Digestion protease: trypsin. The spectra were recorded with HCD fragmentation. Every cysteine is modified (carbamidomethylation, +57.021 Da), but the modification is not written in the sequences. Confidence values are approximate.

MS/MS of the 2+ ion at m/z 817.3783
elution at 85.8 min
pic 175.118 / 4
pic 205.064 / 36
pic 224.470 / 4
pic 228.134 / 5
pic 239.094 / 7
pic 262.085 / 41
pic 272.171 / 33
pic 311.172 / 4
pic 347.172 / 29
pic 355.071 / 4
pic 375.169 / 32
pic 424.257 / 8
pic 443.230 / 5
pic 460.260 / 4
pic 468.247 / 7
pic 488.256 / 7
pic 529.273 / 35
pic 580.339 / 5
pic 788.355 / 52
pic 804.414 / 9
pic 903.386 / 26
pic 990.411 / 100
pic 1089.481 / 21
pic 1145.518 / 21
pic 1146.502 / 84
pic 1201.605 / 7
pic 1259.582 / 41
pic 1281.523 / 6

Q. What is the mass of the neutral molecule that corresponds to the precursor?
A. 1632.742 Da, obtained as 2 × (m/z − 1.00728).

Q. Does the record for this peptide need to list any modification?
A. Yes; oxidation on M1 and deamidation on N9.

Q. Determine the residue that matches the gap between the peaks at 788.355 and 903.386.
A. It works out to 115.031, which fits asparagine (N) with deamidation (residue mass 115.027).

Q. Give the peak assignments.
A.
* 175.118 = y(1) +R
* 272.171 = y(2) +P
* 529.273 = y(4) +QE
* 788.355 = y(7) +GSD
* 903.386 = y(8) +N(+0.98)
* 990.411 = y(9) +S
* 1089.481 = y(10) +V
* 1146.502 = y(11) +G
* 1259.582 = y(12) +L
* 205.064 = b(2) +M(+15.99)G
* 262.085 = b(3) +G
* 375.169 = b(4) +L
* 488.256 = b(5) +L
* 311.172 = b(4)-CH4SO
* 424.257 = b(5)-CH4SO
* 347.172 = a(4)
* 460.260 = a(5)
* 228.134 = int. GGL

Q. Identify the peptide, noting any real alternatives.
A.
- M(+15.99)GGLLGVSN(+0.98)GSDQEPR: high

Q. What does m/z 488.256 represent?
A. The peak at m/z 488.256 is the ion b(5), which here means the first 5 residues (MGGLL), charge 1+.

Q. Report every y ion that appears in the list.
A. y1, y2, y4, y7, y8, y9, y10, y11 and y12.

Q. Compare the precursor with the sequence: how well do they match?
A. We calculate m/z 817.3780, so the error is +0.4 ppm.